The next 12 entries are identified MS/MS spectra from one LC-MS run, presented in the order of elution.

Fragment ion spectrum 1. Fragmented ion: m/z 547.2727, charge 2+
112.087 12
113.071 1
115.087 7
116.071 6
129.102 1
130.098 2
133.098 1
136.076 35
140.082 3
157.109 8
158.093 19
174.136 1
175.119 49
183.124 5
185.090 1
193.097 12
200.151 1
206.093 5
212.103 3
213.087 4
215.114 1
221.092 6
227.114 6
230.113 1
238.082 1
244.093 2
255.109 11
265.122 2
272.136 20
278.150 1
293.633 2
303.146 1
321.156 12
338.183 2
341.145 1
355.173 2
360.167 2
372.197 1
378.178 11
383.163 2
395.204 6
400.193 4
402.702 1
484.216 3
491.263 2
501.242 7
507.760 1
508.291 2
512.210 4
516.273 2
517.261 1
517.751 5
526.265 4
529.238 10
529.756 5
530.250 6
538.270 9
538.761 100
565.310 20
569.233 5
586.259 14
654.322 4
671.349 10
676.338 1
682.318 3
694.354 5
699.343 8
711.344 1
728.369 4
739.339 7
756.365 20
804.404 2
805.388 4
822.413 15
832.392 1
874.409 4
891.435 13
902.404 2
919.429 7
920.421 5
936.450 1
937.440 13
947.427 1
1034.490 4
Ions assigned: immonium R-NH3 (112.087), immonium Y (136.076), y(1)-H2O (157.109), y(1)-NH3 (158.093), y(1) (175.119), internal GY-CO (193.097), internal GY (221.092), internal DQ (244.093), b(2)-NH3 (255.109), b(4)^2+ (265.122), b(2) (272.136), b(5)^2+ (293.633), y(2)-NH3 (321.156), y(2) (338.183), a(3) (372.197), y(3)-NH3 (378.178), y(3) (395.204), b(3) (400.193), y(7)-H2O^2+ (402.702), y(4)-NH3 (491.263), a(4) (501.242), y(4) (508.291), b(4)-NH3 (512.210), b(4) (529.238), precursor-H2O^2+ (538.270), precursor-NH3^2+ (538.761), y(5) (565.310), b(5)-NH3 (569.233), b(5) (586.259), a(6) (671.349), y(6)-H2O (676.338), b(6)-NH3 (682.318), y(6) (694.354), b(6) (699.343), a(7) (728.369), b(7)-NH3 (739.339), b(7) (756.365), y(7)-H2O (804.404), y(7)-NH3 (805.388), y(7) (822.413), a(8) (891.435), b(8)-NH3 (902.404), b(8) (919.429), y(8)-NH3 (920.421), y(8) (937.440)
Best hit: RDQEGLGYR (prob. 99%)
Formula: C45H72N16O16
Precursor error: -0.3 ppm

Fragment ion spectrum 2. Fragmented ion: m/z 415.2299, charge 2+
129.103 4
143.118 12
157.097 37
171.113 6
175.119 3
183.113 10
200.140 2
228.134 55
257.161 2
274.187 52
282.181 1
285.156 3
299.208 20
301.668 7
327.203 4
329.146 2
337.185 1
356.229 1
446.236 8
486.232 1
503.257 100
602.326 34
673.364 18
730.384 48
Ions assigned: a(2) (129.103), internal AV-CO (143.118), b(2) (157.097), internal AV (171.113), y(1) (175.119), a(3) (200.140), b(3) (228.134), y(2)-NH3 (257.161), y(2) (274.187), internal GAVG (285.156), a(4) (299.208), y(6)^2+ (301.668), b(4) (327.203), internal VGGD (329.146), y(7)^2+ (337.185), y(4) (446.236), y(5)-NH3 (486.232), y(5) (503.257), y(6) (602.326), y(7) (673.364), y(8) (730.384)
Best hit: VGAVGGDVR (prob. 99%)
Formula: C34H60N12O12
Precursor error: -0.1 ppm

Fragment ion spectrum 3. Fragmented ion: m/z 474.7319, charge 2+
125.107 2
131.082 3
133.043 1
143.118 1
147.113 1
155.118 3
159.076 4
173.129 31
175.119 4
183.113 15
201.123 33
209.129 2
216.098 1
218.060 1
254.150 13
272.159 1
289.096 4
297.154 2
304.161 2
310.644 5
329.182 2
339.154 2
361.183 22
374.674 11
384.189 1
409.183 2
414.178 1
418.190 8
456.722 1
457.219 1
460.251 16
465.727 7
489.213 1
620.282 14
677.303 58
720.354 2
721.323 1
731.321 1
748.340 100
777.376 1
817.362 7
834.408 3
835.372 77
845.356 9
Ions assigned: internal SA-CO (131.082), immonium C(cam) (133.043), internal SA (159.076), a(2) (173.129), y(1) (175.119), b(2)-H2O (183.113), b(2) (201.123), internal SAG (216.098), internal GC(cam) (218.060), b(3)-H2O (254.150), b(3) (272.159), internal AGC(cam) (289.096), y(2) (304.161), y(5)^2+ (310.644), b(4) (329.182), y(6)^2+ (339.154), y(3) (361.183), y(7)^2+ (374.674), y(8)-H2O^2+ (409.183), y(8)^2+ (418.190), y(4) (460.251), precursor-H2O^2+ (465.727), b(5) (489.213), y(5) (620.282), y(6) (677.303), y(7) (748.340), y(8)-H2O (817.362), y(8) (835.372)
Best hit: LSAGC(cam)VGER (prob. 99%)
Formula: C37H65N13O14S
Precursor error: -0.2 ppm

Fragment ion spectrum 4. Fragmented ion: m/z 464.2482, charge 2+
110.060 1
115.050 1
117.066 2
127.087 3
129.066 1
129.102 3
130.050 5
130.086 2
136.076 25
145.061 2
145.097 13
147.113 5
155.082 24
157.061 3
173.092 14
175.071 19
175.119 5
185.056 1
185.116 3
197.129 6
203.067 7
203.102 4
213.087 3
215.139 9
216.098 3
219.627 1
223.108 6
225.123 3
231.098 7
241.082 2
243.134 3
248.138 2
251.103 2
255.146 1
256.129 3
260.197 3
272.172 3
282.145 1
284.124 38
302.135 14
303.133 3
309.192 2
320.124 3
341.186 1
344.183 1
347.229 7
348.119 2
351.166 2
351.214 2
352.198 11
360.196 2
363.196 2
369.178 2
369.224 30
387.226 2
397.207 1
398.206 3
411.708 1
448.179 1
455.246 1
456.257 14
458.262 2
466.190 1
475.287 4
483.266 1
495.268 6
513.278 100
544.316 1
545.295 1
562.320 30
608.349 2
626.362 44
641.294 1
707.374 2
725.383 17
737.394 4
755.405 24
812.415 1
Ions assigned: internal GS-CO (117.066), internal GS (145.061), a(2) (145.097), b(2)-H2O (155.082), b(2) (173.092), y(1) (175.119), internal TE-CO (203.102), internal TE-H2O (213.087), internal EI-CO (215.139), y(4)-H2O^2+ (219.627), internal EI-H2O (225.123), internal TE (231.098), internal EI (243.134), y(5)-H2O^2+ (248.138), y(2)-NH3 (255.146), y(2) (272.172), internal SPP (282.145), b(3)-H2O (284.124), b(3) (302.135), internal TEI (344.183), y(3)-H2O (351.214), y(3)-NH3 (352.198), y(3) (369.224), b(4)-H2O (397.207), precursor-H2O^2+ (455.246), y(4) (456.257), y(5)-H2O (495.268), y(5) (513.278), y(6)-H2O (608.349), y(6) (626.362), y(7)-H2O (737.394), y(7) (755.405)
Best hit: ATEIGSPPR (prob. 99%)
Formula: C39H66N12O14
Precursor error: -0.3 ppm

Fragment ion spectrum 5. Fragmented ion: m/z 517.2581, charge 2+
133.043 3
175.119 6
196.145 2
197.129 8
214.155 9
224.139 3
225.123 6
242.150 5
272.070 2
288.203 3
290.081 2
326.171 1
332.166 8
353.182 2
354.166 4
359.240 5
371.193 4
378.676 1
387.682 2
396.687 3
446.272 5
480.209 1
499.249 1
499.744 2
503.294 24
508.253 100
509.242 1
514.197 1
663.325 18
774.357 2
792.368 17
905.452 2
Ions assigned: immonium C(cam) (133.043), y(1) (175.119), a(2) (214.155), b(2)-H2O (224.139), b(2)-NH3 (225.123), b(2) (242.150), internal EC(cam)-H2O (272.070), y(2) (288.203), internal EC(cam) (290.081), y(6)^2+ (332.166), b(3)-H2O (353.182), b(3)-NH3 (354.166), y(3) (359.240), b(3) (371.193), y(7)-H2O^2+ (387.682), y(7)^2+ (396.687), y(4) (446.272), y(5) (503.294), precursor-H2O^2+ (508.253), b(4)-NH3 (514.197), y(6) (663.325), y(7)-H2O (774.357), y(7) (792.368), y(8) (905.452)
Best hit: QLEC(cam)GSAIR (prob. 99%)
Formula: C41H72N14O15S
Precursor error: -0.6 ppm

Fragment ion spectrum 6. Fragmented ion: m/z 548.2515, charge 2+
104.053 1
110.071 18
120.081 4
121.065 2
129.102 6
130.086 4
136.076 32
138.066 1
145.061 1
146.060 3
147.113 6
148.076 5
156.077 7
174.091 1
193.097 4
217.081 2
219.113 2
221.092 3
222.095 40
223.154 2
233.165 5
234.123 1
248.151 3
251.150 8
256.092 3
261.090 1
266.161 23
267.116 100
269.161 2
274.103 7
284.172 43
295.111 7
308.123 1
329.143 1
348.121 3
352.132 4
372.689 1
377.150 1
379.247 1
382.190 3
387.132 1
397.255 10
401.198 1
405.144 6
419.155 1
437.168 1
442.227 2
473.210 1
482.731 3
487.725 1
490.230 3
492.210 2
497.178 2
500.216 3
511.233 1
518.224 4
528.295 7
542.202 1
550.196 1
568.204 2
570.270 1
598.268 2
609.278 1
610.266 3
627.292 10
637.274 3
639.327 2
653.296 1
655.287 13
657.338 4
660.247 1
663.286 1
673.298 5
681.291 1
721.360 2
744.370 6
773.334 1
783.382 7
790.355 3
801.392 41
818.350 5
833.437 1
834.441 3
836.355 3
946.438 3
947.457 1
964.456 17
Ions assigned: immonium M (104.053), immonium H (110.071), y(1)-H2O (129.102), y(1)-NH3 (130.086), immonium Y (136.076), internal GS (145.061), y(1) (147.113), internal YG-CO (193.097), internal SE (217.081), internal YG (221.092), internal LH-CO (223.154), internal LH (251.150), internal GSE-H2O (256.092), internal EM (261.090), y(2)-H2O (266.161), a(2) (267.116), internal GSE (274.103), y(2) (284.172), b(2) (295.111), internal YGS (308.123), internal SEM (348.121), b(3) (352.132), y(6)^2+ (372.689), y(3)-H2O (379.247), internal MLH (382.190), y(3) (397.255), y(7)^2+ (401.198), internal GSEM (405.144), internal YGSE (437.168), y(8)^2+ (482.731), internal EMLH (511.233), y(4) (528.295), b(5)-H2O (550.196), b(5) (568.204), y(5)-H2O (639.327), y(5) (657.338), y(6) (744.370), y(7)-H2O (783.382), y(7) (801.392), y(8)-H2O (946.438), y(8) (964.456)
Best hit: MYGSEMLHK (prob. 99%)
Formula: C47H74N12O14S2
Precursor error: -0.4 ppm

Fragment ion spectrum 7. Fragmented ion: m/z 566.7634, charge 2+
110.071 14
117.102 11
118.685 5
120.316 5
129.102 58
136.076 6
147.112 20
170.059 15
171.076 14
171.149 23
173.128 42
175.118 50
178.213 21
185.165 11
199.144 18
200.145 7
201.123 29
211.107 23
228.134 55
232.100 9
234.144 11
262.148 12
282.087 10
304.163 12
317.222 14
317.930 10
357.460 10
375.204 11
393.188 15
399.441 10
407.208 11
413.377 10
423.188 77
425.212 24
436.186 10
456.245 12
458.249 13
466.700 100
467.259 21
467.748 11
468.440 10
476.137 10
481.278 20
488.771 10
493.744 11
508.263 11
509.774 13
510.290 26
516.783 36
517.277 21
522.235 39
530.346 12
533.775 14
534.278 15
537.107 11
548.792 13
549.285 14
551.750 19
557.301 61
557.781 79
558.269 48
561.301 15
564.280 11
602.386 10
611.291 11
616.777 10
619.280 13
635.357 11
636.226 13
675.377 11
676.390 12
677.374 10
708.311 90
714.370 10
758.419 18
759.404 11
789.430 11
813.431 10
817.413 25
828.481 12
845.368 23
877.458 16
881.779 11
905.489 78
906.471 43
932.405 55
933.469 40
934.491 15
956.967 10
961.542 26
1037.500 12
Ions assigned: immonium H (110.071), a(2) (173.128), y(1) (175.118), b(2) (201.123), y(2) (262.148), y(3) (393.188), b(4)-H2O (407.208), y(6)^2+ (423.188), b(4) (425.212), b(7)^2+ (436.186), y(7)^2+ (466.700), y(4) (522.235), b(5) (611.291), y(5) (708.311), y(6) (845.368), y(7) (932.405)
Best hit: SLSHWEMSR (prob. 99%)
Formula: C48H73N15O15S
Precursor error: -0.8 ppm

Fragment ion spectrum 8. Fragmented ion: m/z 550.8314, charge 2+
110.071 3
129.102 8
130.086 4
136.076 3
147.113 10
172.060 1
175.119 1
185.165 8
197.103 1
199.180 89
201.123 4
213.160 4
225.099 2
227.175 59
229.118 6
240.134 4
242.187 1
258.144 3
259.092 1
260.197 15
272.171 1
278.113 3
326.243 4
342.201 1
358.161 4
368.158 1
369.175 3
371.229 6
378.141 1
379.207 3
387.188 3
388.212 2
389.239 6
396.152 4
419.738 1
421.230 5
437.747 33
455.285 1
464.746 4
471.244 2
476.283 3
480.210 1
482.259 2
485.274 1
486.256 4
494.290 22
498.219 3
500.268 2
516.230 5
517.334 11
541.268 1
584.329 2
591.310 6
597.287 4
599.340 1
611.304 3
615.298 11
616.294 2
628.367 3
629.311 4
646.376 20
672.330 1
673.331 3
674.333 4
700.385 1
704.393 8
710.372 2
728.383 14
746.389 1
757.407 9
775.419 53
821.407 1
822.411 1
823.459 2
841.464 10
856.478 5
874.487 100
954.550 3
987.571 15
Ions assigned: y(1)-H2O (129.102), y(1)-NH3 (130.086), y(1) (147.113), internal LV-CO (185.165), a(2) (199.180), internal VE-CO (201.123), internal LV (213.160), b(2) (227.175), internal VE (229.118), internal EK-H2O (240.134), y(2)-H2O (242.187), internal EK (258.144), internal EE (259.092), y(2) (260.197), b(3) (326.243), internal LVE (342.201), internal VEE (358.161), internal EEK-H2O (369.175), y(3)-H2O (371.229), y(6)-H2O^2+ (379.207), internal EEK (387.188), y(6)^2+ (388.212), y(3) (389.239), y(7)^2+ (437.747), b(4) (455.285), internal LVEE (471.244), internal VEEK (486.256), y(8)^2+ (494.290), internal EKEL (500.268), internal EEKE (516.230), y(4) (517.334), b(5) (584.329), y(5)-H2O (628.367), y(5) (646.376), y(6)-H2O (757.407), y(6) (775.419), b(7)-H2O (823.459), b(7) (841.464), y(7)-H2O (856.478), y(7) (874.487), b(8) (954.550), y(8) (987.571)
Best hit: LLVEEKELK (prob. 99%)
Formula: C50H89N11O16
Precursor error: -0.6 ppm

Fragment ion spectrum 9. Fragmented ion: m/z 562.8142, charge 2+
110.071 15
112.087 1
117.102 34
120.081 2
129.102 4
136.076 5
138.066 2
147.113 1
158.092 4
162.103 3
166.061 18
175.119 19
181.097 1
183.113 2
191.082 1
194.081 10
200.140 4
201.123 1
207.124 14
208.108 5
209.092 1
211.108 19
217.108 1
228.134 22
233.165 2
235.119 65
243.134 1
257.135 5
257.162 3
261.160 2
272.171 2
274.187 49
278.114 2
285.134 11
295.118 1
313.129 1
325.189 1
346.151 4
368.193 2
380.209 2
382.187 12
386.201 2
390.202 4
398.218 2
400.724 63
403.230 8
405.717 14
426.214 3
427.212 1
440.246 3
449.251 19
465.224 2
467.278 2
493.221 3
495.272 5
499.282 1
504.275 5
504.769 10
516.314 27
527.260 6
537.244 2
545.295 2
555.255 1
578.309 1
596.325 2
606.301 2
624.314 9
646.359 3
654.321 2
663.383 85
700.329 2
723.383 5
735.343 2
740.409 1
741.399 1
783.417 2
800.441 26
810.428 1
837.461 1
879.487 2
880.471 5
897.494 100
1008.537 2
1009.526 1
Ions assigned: immonium H (110.071), immonium R-NH3 (112.087), immonium F (120.081), y(1)-NH3 (158.092), y(1) (175.119), a(2) (200.140), internal PH-CO (207.124), b(2)-NH3 (211.108), b(2) (228.134), internal FI-CO (233.165), internal PH (235.119), internal IE (243.134), y(2)-NH3 (257.162), internal FI (261.160), y(2) (274.187), internal HF (285.134), b(3) (325.189), internal PHF (382.187), y(3)-NH3 (386.201), internal FIE (390.202), internal HFI (398.218), y(6)^2+ (400.724), y(3) (403.230), y(7)-H2O^2+ (440.246), y(7)^2+ (449.251), internal PHFI (495.272), y(8)-H2O^2+ (504.275), y(8)-NH3^2+ (504.769), y(4) (516.314), internal HFIE (527.260), internal PHFIE (624.314), y(5)-NH3 (646.359), y(5) (663.383), internal PHFIEV (723.383), y(6)-NH3 (783.417), y(6) (800.441), y(7)-H2O (879.487), y(7)-NH3 (880.471), y(7) (897.494)
Best hit: VQPHFIEVR (prob. 99%)
Formula: C52H81N15O13
Precursor error: +0.0 ppm

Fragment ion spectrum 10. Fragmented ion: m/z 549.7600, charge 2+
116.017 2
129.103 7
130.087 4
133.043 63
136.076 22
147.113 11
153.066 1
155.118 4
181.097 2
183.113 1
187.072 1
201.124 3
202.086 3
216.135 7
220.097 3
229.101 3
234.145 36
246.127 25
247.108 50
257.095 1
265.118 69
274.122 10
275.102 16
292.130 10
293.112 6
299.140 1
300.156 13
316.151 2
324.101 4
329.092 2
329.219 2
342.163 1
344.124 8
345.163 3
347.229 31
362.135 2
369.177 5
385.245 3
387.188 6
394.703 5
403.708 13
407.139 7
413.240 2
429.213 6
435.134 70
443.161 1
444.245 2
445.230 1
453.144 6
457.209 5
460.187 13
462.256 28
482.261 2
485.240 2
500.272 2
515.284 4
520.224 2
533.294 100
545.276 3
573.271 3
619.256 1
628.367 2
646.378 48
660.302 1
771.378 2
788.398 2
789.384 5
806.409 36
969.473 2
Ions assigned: y(1)-H2O (129.103), y(1)-NH3 (130.087), immonium C(cam) (133.043), immonium Y (136.076), y(1) (147.113), internal LS-H2O (183.113), internal AD (187.072), internal LS (201.124), y(2)-H2O (216.135), y(2) (234.145), internal C(cam)I-CO (246.127), a(2) (265.118), internal C(cam)I (274.122), b(2)-H2O (275.102), b(2) (293.112), internal IAD (300.156), internal DLS (316.151), internal YC(cam) (324.101), y(3)-H2O (329.219), y(3) (347.229), internal ADLS (387.188), y(7)-H2O^2+ (394.703), y(7)^2+ (403.708), internal IADL (413.240), b(3)-H2O (435.134), y(4)-H2O (444.245), y(4)-NH3 (445.230), b(3) (453.144), internal C(cam)IAD (460.187), y(4) (462.256), y(8)^2+ (485.240), y(5)-H2O (515.284), y(5) (533.294), b(5)-H2O (619.256), y(6)-H2O (628.367), y(6) (646.378), y(7)-H2O (788.398), y(7)-NH3 (789.384), y(7) (806.409), y(8) (969.473)
Best hit: EYC(cam)IADLSK (prob. 99%)
Formula: C47H75N11O17S
Precursor error: -0.8 ppm

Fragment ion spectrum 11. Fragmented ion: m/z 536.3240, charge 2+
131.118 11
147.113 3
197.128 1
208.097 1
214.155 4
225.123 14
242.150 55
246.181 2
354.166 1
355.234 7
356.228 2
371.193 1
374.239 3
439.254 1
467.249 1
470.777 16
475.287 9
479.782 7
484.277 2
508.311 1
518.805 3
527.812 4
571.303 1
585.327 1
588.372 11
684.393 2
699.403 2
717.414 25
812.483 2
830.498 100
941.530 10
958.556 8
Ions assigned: y(1) (147.113), a(2) (214.155), b(2)-NH3 (225.123), b(2) (242.150), y(2) (246.181), b(3) (355.234), y(3)-H2O (356.228), internal QLE (371.193), y(3) (374.239), b(4)-NH3 (467.249), y(8)-H2O^2+ (470.777), y(4) (475.287), y(8)^2+ (479.782), b(4) (484.277), precursor-NH3^2+ (527.812), y(5) (588.372), y(6)-H2O (699.403), y(6) (717.414), y(7)-H2O (812.483), y(7) (830.498), y(8)-NH3 (941.530), y(8) (958.556)
Best hit: IQLELTQVK (prob. 99%)
Formula: C48H86N12O15
Precursor error: -0.1 ppm

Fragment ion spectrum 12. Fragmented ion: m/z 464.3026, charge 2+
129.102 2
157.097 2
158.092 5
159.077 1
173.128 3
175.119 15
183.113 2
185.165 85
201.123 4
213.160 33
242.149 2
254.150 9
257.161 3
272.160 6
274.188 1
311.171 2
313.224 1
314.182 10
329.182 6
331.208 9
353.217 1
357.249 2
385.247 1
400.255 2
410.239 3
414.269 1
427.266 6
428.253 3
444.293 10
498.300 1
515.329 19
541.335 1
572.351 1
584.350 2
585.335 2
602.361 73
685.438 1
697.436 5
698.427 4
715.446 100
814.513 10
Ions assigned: internal GV-CO (129.102), internal GV (157.097), y(1)-NH3 (158.092), internal SA (159.077), internal IS-CO (173.128), y(1) (175.119), internal IS-H2O (183.113), a(2) (185.165), internal IS (201.123), b(2) (213.160), internal ALG (242.149), internal ISA-H2O (254.150), y(2)-NH3 (257.161), internal ISA (272.160), y(2) (274.188), y(3)-NH3 (314.182), internal SALG (329.182), y(3) (331.208), internal ISAL (385.247), y(4)-NH3 (427.266), y(4) (444.293), y(5)-NH3 (498.300), y(5) (515.329), y(6)-H2O (584.350), y(6)-NH3 (585.335), y(6) (602.361), y(7)-H2O (697.436), y(7) (715.446), y(8) (814.513)
Best hit: LVISALGVR (prob. 99%)
Formula: C42H78N12O11
Precursor error: -0.7 ppm

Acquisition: Sample conditions: run type: standard. The fragmentation method was HCD. These are synthetic peptides, not a digest.